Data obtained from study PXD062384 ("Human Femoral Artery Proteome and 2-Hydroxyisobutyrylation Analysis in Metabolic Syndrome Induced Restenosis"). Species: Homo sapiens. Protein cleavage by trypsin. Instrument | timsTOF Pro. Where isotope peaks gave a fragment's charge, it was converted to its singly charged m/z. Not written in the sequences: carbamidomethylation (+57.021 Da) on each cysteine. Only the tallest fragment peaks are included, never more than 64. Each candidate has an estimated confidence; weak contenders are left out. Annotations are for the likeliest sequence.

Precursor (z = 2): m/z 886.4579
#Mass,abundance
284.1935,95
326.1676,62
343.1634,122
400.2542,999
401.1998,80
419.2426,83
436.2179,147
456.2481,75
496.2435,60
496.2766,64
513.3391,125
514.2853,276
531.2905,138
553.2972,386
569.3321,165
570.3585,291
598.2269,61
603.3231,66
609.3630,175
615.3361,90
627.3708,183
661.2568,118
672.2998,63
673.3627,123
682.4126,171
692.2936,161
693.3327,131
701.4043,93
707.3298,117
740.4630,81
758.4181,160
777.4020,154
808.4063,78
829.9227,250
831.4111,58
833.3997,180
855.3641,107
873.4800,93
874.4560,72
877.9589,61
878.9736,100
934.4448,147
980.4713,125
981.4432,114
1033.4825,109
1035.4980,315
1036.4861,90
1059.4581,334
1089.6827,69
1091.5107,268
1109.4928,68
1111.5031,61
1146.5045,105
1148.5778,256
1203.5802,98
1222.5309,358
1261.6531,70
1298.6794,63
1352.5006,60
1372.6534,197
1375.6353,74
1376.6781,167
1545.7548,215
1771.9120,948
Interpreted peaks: 400.2542 -> y4, 513.3391 -> y5, 570.3585 -> y6, 701.4043 -> y7, 758.4181 -> y8, 1033.4825 -> y10, 1203.5802 -> y12, 1375.6353 -> y14, 1545.7548 -> y16, 829.9227 -> y17^2+, 284.1935 -> b3, 569.3321 -> b6, 682.4126 -> b7, 1372.6534 -> b14, 877.9589 -> p-NH3^2+, 1771.9120 -> p, 343.1634 -> int GLGD
Ranked matches:
- ILGLGDLGCN(+0.98)GMGIPVGK (99%)
Mods: deamidation on N10
Matched intensity: 40%
Bond coverage: 12 of 17
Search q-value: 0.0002
Order not shown by the fragments: G5-D6, C9-N10, P15-K18